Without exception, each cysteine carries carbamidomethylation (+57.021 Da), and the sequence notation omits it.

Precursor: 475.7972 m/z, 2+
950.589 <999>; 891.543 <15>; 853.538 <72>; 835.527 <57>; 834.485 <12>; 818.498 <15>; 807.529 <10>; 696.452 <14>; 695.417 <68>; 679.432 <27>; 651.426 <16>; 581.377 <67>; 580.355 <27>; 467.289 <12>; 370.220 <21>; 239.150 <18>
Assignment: VRNPLVRP
Reliability: 99%
Modified residues: none | Formula: C42H75N15O10 | Monoisotopic mass: 949.5821 Da | Bond coverage: 5 of 7 | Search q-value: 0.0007 | Precursor neutral mass: 949.580 Da | Stretches of unproven order: V1-R2, P4-L5
Peak assignments: parent = 950.59, y6 = 695.42, y5 = 581.38, b7 = 835.53, b6 = 679.43, b5 = 580.36, b3 = 370.22, b2-NH3 = 239.15, a6 = 651.43, b7-NH3 = 818.50, parent-NH3 2+ = 467.29, a7 = 807.53

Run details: The sample was prepared from Caulobacter vibrioides NA1000. Experimental condition: strain: NA1000; medium: PYE. Peptides were generated by digestion with trypsin. Mass spectrometer used: timsTOF Pro.